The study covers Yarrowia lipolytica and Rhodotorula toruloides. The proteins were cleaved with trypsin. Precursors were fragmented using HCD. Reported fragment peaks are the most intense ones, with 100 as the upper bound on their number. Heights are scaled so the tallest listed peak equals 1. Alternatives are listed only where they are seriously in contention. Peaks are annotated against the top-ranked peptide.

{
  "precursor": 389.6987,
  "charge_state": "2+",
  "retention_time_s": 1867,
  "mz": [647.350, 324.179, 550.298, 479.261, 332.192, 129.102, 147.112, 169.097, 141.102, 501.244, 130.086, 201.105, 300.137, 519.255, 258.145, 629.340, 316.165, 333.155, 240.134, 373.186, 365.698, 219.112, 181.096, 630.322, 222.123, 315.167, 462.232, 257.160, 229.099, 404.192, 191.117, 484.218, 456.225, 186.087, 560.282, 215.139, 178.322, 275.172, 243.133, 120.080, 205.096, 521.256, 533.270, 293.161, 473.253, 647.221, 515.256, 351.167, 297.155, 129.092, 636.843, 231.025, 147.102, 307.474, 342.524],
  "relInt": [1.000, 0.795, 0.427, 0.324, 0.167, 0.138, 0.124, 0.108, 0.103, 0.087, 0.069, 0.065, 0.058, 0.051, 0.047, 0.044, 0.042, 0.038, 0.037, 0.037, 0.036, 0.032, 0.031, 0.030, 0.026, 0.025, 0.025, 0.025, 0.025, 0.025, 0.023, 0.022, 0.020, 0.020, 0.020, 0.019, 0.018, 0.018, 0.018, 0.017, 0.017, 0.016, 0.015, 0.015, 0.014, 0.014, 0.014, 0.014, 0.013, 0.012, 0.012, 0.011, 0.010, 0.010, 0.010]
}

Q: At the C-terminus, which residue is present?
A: That is lysine (K).

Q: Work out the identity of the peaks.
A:
  147.11 y1
  275.17 y2
  332.19 y3
  479.26 y4
  240.13 y4(2+)
  550.30 y5
  647.35 y6
  324.18 y6(2+)
  229.10 b2
  300.14 b3
  129.10 y1-18
  130.09 y1-17
  257.16 y2-18
  258.15 y2-17
  315.17 y3-17
  462.23 y4-17
  533.27 y5-17
  630.32 y6-17
  201.11 a2
  141.10 int. PA-28
  169.10 int. PA
  186.09 int. GQ
  191.12 int. AF-28
  205.10 int. FG
  219.11 int. AF
  316.17 int. PAF
  333.16 int. FGQ
  373.19 int. PAFG
  404.19 int. AFGQ
  501.24 int. PAFGQ
  120.08 Imm-F

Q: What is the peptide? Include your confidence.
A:
* MPAFGQK | firm, 99%